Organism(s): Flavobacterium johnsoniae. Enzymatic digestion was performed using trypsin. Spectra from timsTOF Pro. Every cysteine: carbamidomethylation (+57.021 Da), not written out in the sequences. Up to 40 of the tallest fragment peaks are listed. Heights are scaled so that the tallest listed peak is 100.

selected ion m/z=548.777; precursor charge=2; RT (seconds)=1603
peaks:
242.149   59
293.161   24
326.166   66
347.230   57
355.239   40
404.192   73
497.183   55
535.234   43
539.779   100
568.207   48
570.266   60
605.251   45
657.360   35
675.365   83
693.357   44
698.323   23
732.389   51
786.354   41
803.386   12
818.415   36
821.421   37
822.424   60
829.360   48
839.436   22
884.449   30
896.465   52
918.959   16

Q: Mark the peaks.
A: y3 +LSK = 347.230 | y6 +MTN = 693.357 | y7 +Q = 821.421 | b3 +FQQ = 404.192 | b4 +M = 535.234

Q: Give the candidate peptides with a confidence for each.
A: FQQMTNLSK
Estimated confidence: confident